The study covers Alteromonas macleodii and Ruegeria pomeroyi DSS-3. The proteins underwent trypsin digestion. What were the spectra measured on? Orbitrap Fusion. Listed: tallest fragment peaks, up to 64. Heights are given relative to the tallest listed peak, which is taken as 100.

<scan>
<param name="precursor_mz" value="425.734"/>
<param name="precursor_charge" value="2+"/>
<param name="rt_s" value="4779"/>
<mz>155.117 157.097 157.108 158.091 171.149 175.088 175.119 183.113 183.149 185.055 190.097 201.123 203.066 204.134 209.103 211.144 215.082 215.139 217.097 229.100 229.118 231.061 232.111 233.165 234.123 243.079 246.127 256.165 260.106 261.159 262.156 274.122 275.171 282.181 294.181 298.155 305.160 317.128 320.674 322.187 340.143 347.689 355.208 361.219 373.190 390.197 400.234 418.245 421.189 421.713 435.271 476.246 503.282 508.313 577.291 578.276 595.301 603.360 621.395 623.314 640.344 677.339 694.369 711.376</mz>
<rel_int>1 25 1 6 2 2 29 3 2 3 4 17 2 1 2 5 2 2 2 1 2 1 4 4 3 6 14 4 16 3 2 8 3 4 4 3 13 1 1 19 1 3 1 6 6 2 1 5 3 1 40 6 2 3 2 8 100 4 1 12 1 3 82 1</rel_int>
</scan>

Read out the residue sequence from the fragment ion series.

The precursor, m/z 425.734 with charge state 2+, has neutral mass 849.453 Da.

y ladder (C-terminus first), start = water + proton (19.018):
y1 175.119: +156.101 = R
y2 322.187: +147.068 = F
y3 435.271: +113.084 = L/I
y4 595.301: +160.030 = C(+57.02)
y5 694.369: +99.068 = V
What remains between the final y ion and the whole peptide (MH+)? 156.09 = a gap that could be R, or G + V

From a start of one proton (1.007), the b ions read from the N-terminal end:
b ion 157.097: +156.090 = a gap that could be R, or G + V
b ion 256.165: +99.068 = V

Reading, N- to C-terminus: [156.090 Da]VC[Carbamidomethyl]LFR (unresolved stretches are given as masses). Mass does not tell L from I, so L stands for either.

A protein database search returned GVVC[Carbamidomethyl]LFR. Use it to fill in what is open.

156.090 Da is GV, whose residues add up to 156.090.
The peptide's calculated mass is 849.453 Da.

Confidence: 0.99
Identified fragments:
| m/z | ion |
|---|---|
| 595.30 | y4 |
| 694.37 | y5 |
| 435.27 | y3 |
| 175.12 | y1 |
| 157.10 | b2 |
| 322.19 | y2 |
| 260.11 | int(VC[Carbamidomethyl]) |
| 246.13 | int(C[Carbamidomethyl]L-CO) |
| 305.16 | y2-NH3 |
| 578.28 | y4-NH3 |
| 274.12 | int(C[Carbamidomethyl]L) |
| 158.09 | y1-NH3 |
| 373.19 | int(VC[Carbamidomethyl]L) |
| 418.25 | y3-NH3 |
| 256.17 | b3 |
| 232.11 | int(VC[Carbamidomethyl]-CO) |
| 233.17 | int(LF-CO) |
| 347.69 | y5^2 |
| 298.16 | y4^2 |
| 421.19 | int(C[Carbamidomethyl]LF) |
| 261.16 | int(LF) |
| 677.34 | y5-NH3 |
| 577.29 | y4-H2O |
| 157.11 | y1-H2O |
Likely interfering peptide: NFGIMAHIDAGK [z=3] - y2 204.13, y3 275.17, y4 390.20, y5 503.28, y6 640.34, y7 711.38